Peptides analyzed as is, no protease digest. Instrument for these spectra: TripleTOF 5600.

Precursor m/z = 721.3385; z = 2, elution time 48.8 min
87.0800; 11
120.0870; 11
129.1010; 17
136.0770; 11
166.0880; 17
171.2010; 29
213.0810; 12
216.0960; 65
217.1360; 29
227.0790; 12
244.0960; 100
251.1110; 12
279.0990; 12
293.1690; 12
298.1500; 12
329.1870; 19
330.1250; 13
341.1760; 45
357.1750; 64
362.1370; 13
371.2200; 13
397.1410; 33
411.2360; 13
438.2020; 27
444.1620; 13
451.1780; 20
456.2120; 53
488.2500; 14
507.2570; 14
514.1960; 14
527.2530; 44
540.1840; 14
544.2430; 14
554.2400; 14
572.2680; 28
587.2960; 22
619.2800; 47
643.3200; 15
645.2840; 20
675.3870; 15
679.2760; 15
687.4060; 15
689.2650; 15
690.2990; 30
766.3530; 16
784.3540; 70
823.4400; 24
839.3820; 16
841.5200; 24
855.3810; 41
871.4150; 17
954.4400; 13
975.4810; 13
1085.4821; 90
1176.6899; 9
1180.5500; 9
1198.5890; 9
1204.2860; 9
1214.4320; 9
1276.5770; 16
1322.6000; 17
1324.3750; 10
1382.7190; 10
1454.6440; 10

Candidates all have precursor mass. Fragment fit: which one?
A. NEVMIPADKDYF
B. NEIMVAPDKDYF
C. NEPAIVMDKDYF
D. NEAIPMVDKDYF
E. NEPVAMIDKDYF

B, peptide NEIMVAPDKDYF. Matched b and y ion counts: 7 for A, 11 for B, 5 for C, 5 for D and 5 for E.

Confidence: confident
Annotated peaks: y_1 = 166.0880, y_4 = 572.2680, y_6 = 784.3540, y_7 = 855.3810, y_8 = 954.4400, y_9 = 1085.4821, y_10 = 1198.5890, b_2 = 244.0960, b_3 = 357.1750, b_5 = 587.2960, b_11 = 1276.5770, y_6-H2O = 766.3530, y_10-H2O = 1180.5500, a_2 = 216.0960, a_3 = 329.1870, imm(Y) = 136.0770